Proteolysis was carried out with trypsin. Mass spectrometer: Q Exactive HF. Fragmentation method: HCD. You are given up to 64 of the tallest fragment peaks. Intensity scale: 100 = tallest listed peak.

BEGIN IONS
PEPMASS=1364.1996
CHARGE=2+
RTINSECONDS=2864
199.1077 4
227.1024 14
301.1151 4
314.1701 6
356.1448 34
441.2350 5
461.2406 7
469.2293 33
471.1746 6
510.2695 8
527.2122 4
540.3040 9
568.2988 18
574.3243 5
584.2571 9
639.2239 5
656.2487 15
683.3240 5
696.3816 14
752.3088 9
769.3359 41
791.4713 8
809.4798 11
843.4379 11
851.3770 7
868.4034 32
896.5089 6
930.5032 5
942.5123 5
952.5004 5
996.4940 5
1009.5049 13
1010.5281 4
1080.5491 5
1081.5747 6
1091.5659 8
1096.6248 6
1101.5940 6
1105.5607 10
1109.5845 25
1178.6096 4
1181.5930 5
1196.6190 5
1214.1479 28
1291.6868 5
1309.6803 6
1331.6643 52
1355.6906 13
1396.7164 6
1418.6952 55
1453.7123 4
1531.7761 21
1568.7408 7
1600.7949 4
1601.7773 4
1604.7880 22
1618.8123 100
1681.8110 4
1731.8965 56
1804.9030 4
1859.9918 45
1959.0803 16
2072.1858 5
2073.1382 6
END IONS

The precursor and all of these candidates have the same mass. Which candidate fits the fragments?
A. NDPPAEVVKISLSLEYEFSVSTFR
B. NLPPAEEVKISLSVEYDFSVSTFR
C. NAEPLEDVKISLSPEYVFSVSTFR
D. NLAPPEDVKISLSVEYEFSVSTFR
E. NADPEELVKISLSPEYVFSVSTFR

NADPEELVKISLSPEYVFSVSTFR (E). Counting the matched b and y ions gives 3 for A, 3 for B, 19 for C, 3 for D and 23 for E.

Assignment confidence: 99%
Explained peaks:
510.2695	y4
843.4379	y7
942.5123	y8
1105.5607	y9
1331.6643	y11
1418.6952	y12
1531.7761	y13
1618.8123	y14
1731.8965	y15
1859.9918	y16
930.5032	y16^2
1959.0803	y17
1214.1479	y21^2
301.1151	b3
527.2122	b5
656.2487	b6
769.3359	b7
868.4034	b8
996.4940	b9
1109.5845	b10
1196.6190	b11
1309.6803	b12
1396.7164	b13
1600.7949	y14-H2O
1601.7773	y14-NH3
639.2239	b6-NH3
752.3088	b7-NH3
851.3770	b8-NH3
1091.5659	b10-H2O
1178.6096	b11-H2O
1291.6868	b12-H2O
1355.6906	prec-NH3^2
199.1077	internal PE-CO
227.1024	internal PE
356.1448	internal PEE
469.2293	internal PEEL
471.1746	internal DPEE
568.2988	internal PEELV